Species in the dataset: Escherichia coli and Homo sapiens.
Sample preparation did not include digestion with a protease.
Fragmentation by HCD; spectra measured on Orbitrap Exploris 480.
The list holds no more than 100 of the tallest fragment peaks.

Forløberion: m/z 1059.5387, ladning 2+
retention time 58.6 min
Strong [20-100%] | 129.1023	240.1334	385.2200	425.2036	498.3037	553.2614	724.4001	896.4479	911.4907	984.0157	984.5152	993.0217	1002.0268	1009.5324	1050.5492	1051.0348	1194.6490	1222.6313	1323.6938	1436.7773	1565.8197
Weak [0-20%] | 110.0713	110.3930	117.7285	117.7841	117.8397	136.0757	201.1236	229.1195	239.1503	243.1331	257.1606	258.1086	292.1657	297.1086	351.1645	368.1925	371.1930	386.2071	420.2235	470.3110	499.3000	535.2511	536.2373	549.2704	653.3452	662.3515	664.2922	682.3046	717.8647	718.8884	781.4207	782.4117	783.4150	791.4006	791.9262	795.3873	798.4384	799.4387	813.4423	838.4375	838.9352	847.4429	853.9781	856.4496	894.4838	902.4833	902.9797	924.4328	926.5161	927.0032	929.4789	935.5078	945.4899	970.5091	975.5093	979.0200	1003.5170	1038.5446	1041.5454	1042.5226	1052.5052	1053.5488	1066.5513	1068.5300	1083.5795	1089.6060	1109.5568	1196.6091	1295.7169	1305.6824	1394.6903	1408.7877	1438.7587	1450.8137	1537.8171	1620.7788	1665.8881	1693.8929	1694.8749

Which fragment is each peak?
136.08 imm. Y, 201.12 a(2), 229.12 b(2), 243.13 internal-EI, 257.16 internal-QK, 258.11 internal-EQ, 292.17 internal-KY, 297.11 y(2), 368.19 b(3)-NH3, 371.19 internal-IEQ, 385.22 b(3), 386.21 internal-EQK, 420.22 internal-QKY, 425.20 y(3), 470.31 a(4), 498.30 b(4), 535.25 y(4)-H2O, 536.24 y(4)-NH3, 549.27 internal-EQKY, 553.26 y(4), 653.35 b(12)-H2O(2+), 662.35 b(12)(2+), 664.29 y(5)-H2O, 682.30 y(5), 718.89 b(13)(2+), 724.40 b(6), 781.42 b(7), 783.42 b(14)(2+), 795.39 y(6), 838.44 b(15)-H2O(2+), 838.94 b(15)-NH3(2+), 847.44 b(15)(2+), 896.45 b(8), 902.48 b(16)-H2O(2+), 902.98 b(16)-NH3(2+), 911.49 b(16)(2+), 924.43 y(7), 945.49 y(16)(2+), 984.02 b(17)-H2O(2+), 984.52 b(17)-NH3(2+), 993.02 b(17)(2+), 1002.03 y(17)(2+), 1009.53 b(9), 1051.03 precursor-NH3(2+), 1066.55 b(10), 1109.56 y(9), 1194.65 b(11), 1222.63 y(10), 1305.68 b(12)-H2O, 1323.69 b(12), 1394.69 y(12), 1408.79 a(13), 1436.78 b(13), 1537.82 a(14), 1565.82 b(14), 1620.78 y(14), 1665.89 a(15), 1693.89 b(15)

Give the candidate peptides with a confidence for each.
DLRLPEGDLGKEIEQKYD (99%)

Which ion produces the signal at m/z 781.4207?
m/z 781.4207 represents b(7), namely the first 7 residues (DLRLPEG), charge 1+.

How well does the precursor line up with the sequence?
With a calculated m/z of 1059.5393, the error comes to -0.6 ppm.

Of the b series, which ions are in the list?
b2, b3, b4, b6, b7, b8, b9, b10, b11, b12, b13, b14, b15, b16 and b17.

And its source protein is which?
Eukaryotic translation initiation factor 5A-1 (EIF5A, P63241, Homo sapiens), residues 111 to 128 (shared; other genes: 1).